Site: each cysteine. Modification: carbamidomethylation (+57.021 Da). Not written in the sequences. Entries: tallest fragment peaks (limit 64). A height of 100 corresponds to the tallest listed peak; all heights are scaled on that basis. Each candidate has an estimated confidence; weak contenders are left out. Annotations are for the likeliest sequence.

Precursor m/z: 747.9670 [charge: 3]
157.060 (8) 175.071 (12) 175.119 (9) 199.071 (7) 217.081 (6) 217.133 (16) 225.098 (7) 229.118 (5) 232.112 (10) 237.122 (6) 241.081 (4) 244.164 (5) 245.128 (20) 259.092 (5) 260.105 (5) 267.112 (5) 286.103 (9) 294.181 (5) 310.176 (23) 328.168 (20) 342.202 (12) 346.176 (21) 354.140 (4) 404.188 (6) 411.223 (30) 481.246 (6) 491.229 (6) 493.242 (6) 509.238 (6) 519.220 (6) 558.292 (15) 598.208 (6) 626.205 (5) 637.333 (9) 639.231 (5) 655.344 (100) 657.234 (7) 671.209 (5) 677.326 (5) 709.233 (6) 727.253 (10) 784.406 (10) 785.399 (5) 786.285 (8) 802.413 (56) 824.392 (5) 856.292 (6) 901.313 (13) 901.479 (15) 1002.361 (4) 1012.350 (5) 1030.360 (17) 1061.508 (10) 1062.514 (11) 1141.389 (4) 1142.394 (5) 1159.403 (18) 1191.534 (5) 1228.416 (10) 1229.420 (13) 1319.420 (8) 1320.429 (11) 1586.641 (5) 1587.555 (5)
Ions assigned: 655.344 (y5) | 802.413 (y6) | 411.223 (y3) | 310.176 (y2) | 346.176 (int. PFT) | 245.128 (int. FP) | 328.168 (int. PFT-H2O) | 217.133 (int. FP-CO) | 558.292 (y4) | 901.479 (y7) | 901.313 (b8) | 175.071 (b2) | 1062.514 (y8 M+1) | 1061.508 (y8) | 232.112 (int. CV-CO) | 784.406 (y6-H2O) | 637.333 (y5-H2O) | 286.103 (b3-H2O) | 157.060 (b2-H2O) | 786.285 (b7) | 225.098 (int. SH) | 199.071 (int. SE-H2O) | 509.238 (int. PFTY) | 217.081 (int. SE) | 493.242 (int. FPFT) | 259.092 (int. EE) | 260.105 (int. CV) | 671.209 (b11^2+) | 1587.555 (b13) | 639.231 (b6-H2O) | 354.140 (int. ESH) | 241.081 (int. EE-H2O)
Proposed peptide: SSEESHEDEECVFPFTYK + a sodium ion in place of a proton (+21.982 Da) (site open)
Confidence: probable, 90%
Protein: Binder of sperm 1 (rsvp14, B7VBV2); Residues: 34-51

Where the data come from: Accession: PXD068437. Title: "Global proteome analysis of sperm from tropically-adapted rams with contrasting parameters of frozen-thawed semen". Sample organism: Ovis aries. The sample: strain: hair sheep. Digestion was done with trypsin. Source instrument: Q Exactive Plus.